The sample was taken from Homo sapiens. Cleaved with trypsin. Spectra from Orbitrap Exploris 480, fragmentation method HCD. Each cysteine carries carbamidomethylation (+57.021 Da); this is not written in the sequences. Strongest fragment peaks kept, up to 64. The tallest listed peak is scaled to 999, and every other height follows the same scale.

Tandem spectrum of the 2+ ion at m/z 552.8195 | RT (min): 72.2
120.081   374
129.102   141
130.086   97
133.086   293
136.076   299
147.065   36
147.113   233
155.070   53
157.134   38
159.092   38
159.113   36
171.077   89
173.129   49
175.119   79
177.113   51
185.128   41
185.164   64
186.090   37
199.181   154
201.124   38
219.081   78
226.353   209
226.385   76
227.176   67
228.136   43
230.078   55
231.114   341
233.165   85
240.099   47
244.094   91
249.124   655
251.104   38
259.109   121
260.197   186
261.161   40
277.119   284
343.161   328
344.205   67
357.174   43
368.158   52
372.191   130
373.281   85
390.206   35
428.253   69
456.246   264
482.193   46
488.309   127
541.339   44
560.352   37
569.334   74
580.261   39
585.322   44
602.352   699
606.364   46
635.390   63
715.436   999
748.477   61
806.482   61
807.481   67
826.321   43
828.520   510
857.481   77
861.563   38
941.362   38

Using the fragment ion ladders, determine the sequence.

The precursor sits at m/z 552.8195 with charge 2+, so the neutral mass is 1103.624 Da.

y ions read from the C-terminal end; the starting point is water plus a proton (19.018):
y1 147.113: +128.095 = K
y2 260.197: +113.084 = L/I
y3 373.281: +113.084 = L/I
y4 488.309: +115.028 = D
y5 602.352: +114.043 = N
y6 715.436: +113.084 = L/I
y7 828.520: +113.084 = L/I
The whole peptide (MH+) lies 276.11 above the last y ion, matching possibly E + F (order not shown)

b ions in order from the N-terminus, measured from a proton (1.007):
b2 277.119: +276.112 = possibly E + F (order not shown)
b3 390.206: +113.087 = L/I

Sequence with mass gaps: [gap 276.112]LLNDLLK. L is written for L/I.

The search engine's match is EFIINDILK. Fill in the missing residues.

276.112 Da is EF, whose residues add up to 276.111.
Total: 1103.623 Da calculated, 1103.624 Da from the precursor.

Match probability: 99%
Fragment matches: 120.081 [imm(F)]; 129.102 [y1-18]; 130.086 [y1-17]; 147.113 [y1]; 199.181 [int II-28]; 227.176 [int II]; 228.136 [int IN]; 230.078 [int ND]; 233.165 [int FI-28]; 249.124 [a2]; 259.109 [b2-18]; 260.197 [y2]; 261.161 [int FI]; 277.119 [b2]; 343.161 [int IND]; 372.191 [b3-18]; 373.281 [y3]; 390.206 [b3]; 456.246 [int IIND]; 488.309 [y4]; 585.322 [y5-17]; 602.352 [y5]; 715.436 [y6]; 828.520 [y7]